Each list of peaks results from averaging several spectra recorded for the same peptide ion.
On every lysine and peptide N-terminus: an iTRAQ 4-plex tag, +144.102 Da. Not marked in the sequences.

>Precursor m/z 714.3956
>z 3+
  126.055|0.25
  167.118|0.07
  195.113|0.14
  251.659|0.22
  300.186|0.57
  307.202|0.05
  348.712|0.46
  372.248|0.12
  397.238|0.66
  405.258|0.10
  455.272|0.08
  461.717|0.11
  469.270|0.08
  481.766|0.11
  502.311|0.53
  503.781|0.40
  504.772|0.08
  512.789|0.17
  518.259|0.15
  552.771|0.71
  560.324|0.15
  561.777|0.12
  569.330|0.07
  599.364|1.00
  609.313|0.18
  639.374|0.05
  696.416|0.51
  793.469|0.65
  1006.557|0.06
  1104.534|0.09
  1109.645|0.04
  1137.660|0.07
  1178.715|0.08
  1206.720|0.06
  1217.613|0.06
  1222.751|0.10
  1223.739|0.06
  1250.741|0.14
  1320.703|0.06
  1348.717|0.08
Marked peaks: y3 (405.26), y4 (502.31), y4++ (251.66), y5 (599.36), y5++ (300.19), y6 (696.42), y6++ (348.71), y7 (793.47), y7++ (397.24), b2 (372.25), b8++ (461.72), b9++ (518.26), b10++ (561.78), b12 (1348.72), b5-H3PO4 (639.37), b9-H3PO4++ (469.27), b10-H2O (1104.53), b10-H3PO4++ (512.79), b10-H2O++ (552.77), b11-H3PO4 (1137.66), b11-H2O (1217.61), b11-H3PO4++ (569.33), b11-H2O++ (609.31), b12-H3PO4 (1250.74), a12 (1320.70), internal PP-CO (167.12), internal PP (195.11)
Candidates, best first: {"ARPTS(+79.97)AGGLSLLPPPPGGK": "75%", "ARPT(+79.97)SAGGLSLLPPPPGGK": "25%"}
The peaks do not settle the modification site.
Source protein: Adaptin ear-binding coat-associated protein 2 (Necap2, Q9D1J1); Taxon: Mus musculus

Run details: Species: Mus musculus. Dissociation method: HCD.